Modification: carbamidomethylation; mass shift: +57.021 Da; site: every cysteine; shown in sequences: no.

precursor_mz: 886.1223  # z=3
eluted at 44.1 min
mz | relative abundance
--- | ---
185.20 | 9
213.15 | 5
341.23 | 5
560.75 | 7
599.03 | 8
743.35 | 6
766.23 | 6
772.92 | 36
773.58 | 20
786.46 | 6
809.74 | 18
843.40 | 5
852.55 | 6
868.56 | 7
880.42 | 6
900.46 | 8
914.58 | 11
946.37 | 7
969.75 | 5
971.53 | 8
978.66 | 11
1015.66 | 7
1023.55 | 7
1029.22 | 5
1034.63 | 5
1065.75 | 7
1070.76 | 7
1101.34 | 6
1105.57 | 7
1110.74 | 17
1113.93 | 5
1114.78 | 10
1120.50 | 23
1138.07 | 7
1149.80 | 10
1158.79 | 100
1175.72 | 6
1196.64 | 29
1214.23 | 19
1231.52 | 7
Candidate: VIQPPACLGGSKHDPQAGGPAEKTGLA
Conf.: fairly high, 90%
Could also be: none found
Formula: C114H186N34O37S; Mass error: +0.4 ppm; Bonds covered: 7 of 26; Species: Pogona vitticeps
Interpreted peaks: a2 or y2-H2O at 185.20 | b2 at 213.15 | b3 at 341.23 | y13^2+ at 599.03 | y24^3+ at 772.92 | y8 at 786.46 | y25-H2O^3+ or y25-NH3^3+ at 809.74 | y10 at 900.46 | y20^2+ at 946.37 | y11 at 971.53 | y24-H2O^2+ at 1149.80 | y24^2+ at 1158.79 | y13 at 1196.64

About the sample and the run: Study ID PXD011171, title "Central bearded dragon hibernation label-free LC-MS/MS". The sample derives from Pogona vitticeps. Proteins were cut into peptides with trypsin. Analysis was carried out on Orbitrap Fusion Lumos. Fragment masses are of low resolution, good to about 0.5 m/z.